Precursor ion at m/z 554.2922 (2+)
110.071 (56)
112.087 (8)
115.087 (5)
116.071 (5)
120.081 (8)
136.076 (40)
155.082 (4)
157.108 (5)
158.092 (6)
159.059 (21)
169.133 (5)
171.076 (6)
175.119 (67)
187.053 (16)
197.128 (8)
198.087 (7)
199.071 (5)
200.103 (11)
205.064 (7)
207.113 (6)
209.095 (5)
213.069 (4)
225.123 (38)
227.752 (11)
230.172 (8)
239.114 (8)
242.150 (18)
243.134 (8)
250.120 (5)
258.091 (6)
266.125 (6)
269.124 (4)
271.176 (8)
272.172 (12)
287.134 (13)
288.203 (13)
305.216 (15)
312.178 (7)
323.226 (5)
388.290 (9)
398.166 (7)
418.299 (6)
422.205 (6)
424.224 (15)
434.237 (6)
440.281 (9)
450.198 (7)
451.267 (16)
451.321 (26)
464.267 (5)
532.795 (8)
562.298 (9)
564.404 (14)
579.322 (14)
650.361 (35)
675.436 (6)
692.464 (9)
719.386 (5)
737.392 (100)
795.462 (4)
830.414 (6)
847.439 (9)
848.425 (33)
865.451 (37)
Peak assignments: 175.119 y1 | 288.203 y2 | 451.267 y3 | 579.322 y4 | 650.361 y5 | 737.392 y6 | 865.451 y7 | 243.134 b2 | 157.108 y1-H2O | 158.092 y1-NH3 | 271.176 y2-NH3 | 434.237 y3-NH3 | 562.298 y4-NH3 | 719.386 y6-H2O | 847.439 y7-H2O | 848.425 y7-NH3 | 424.224 y7-H2O²⁺ | 225.123 b2-H2O | 200.103 internal AQ | 242.150 internal LQ | 269.124 internal QSA-H2O | 287.134 internal QSA | 450.198 internal SAQY | 112.087 imm(R-NH3) | 136.076 imm(Y)
Top hit: (+42.01)-SLQSAQYLR
Certainty: very high, 99%
Modifications: acetylation on the N-terminus
Monoisotopic mass: 1106.5720 Da
Mass error: -2.0 ppm
Bond coverage: 7 of 8
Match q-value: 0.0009
From protein: Nonsense-mediated mRNA decay factor SMG7 (SMG7, Q92540)
Species: Homo sapiens
Stretches of unproven order: S1-L2

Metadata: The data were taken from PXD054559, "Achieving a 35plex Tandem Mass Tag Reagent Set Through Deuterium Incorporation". Organism of origin: Homo sapiens. Conditions of this sample: material: cells. The digest was prepared with trypsin. Method used for fragmentation: HCD.